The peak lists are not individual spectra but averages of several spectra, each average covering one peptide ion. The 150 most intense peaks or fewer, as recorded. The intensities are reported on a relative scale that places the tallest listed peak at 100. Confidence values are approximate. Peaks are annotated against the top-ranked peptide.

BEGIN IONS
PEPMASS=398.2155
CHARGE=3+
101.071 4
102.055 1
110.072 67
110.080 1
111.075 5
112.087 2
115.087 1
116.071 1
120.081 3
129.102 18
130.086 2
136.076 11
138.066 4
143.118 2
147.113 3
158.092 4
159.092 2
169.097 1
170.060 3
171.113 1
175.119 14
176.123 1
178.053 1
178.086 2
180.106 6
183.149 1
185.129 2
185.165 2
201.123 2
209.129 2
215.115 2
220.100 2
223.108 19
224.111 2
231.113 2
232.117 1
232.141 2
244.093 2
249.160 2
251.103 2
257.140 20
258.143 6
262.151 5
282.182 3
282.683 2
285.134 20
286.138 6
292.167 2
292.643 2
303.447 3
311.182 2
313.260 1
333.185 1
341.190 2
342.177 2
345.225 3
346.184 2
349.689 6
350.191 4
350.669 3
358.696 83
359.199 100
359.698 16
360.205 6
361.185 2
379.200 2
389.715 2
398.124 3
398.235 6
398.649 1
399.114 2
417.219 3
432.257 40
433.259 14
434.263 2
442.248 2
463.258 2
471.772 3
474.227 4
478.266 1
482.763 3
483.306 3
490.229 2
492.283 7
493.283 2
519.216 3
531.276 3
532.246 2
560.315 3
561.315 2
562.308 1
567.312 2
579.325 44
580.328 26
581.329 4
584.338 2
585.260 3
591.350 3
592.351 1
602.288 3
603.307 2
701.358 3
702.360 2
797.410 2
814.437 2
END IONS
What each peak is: 359.20 [y3] | 223.11 [a2] | 175.12 [y1] | 136.08 [immonium Y] | 492.28 [b4] | 360.21 [y3 iso1] | 180.11 [y3++] | 262.15 [y2] | 474.23 [y4] | 101.07 [immonium Q] | 158.09 [y1-NH3] | 591.35 [b5] | 602.29 [y5] | 701.36 [y6] | 585.26 [y5-NH3] | 471.77 [y8++] | 814.44 [y7] | 292.64 [y5-H2O++] | 112.09 [immonium R-NH3] | 224.11 [a2 iso1] | 341.19 [y3-H2O] | 379.20 [b3] | 361.19 [b3-H2O] | 493.28 [b4 iso1] | 702.36 [y6 iso1] | 342.18 [y3-NH3] | 797.41 [y7-NH3] | 463.26 [y8-NH3++] | 251.10 [b2] | 592.35 [b5 iso1] | 176.12 [y1 iso1]
Putative peptide: SYKIVQDPSR 99%
Elemental formula: C52H85N15O17
Cleavages seen: 8 of 9
Protein's organism: Escherichia coli

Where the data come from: This one is from Escherichia coli. Fragmentation | HCD.